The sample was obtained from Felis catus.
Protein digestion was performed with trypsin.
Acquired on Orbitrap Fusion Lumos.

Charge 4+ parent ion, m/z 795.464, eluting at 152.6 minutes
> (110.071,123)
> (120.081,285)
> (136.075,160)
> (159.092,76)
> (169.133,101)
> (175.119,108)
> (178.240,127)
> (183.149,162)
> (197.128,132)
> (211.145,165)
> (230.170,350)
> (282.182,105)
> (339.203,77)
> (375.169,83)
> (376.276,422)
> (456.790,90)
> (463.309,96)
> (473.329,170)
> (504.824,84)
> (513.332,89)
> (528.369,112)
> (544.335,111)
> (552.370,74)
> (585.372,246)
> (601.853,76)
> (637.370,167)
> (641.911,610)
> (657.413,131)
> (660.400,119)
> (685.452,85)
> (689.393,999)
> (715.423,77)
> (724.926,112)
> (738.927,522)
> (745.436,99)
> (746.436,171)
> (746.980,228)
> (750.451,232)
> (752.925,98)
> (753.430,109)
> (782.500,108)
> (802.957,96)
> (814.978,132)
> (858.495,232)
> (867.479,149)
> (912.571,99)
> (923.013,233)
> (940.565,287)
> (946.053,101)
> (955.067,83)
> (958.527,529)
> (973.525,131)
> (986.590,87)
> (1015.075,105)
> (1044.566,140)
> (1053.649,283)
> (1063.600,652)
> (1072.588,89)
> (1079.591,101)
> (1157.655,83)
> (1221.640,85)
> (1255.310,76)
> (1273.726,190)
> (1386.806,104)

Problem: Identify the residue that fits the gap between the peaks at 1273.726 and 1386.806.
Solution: gap=113.080; residue=leucine or isoleucine (L/I); residue mass=113.084

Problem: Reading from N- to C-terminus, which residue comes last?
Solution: Lysine [K].

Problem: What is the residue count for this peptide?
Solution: The peptide is 25 residues long.

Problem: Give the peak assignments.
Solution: 376.276 y1 | 544.335 y7(2+) | 601.853 y8(2+) | 1273.726 y9 | 637.370 y9(2+) | 1386.806 y10 | 750.451 y11(2+) | 814.978 y12(2+) | 858.495 y13(2+) | 923.013 y14(2+) | 958.527 y15(2+) | 1015.075 y16(2+) | 1063.600 y17(2+) | 528.369 b3 | 657.413 b4 | 940.565 b7 | 1053.649 b8 | 715.423 y4-NH3 | 912.571 a7 | 282.182 internal PLA | 230.170 tag ion

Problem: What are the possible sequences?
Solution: GLK[TMT6plex]ESPVIPLAESELLADILEEARK[TMT6plex]
ID confidence: confident
Also possible: n/a

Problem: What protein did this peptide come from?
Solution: Trans-1,2-dihydrobenzene-1,2-diol dehydrogenase (BAX, A0ABI7Y8B6), residues 300 to 324.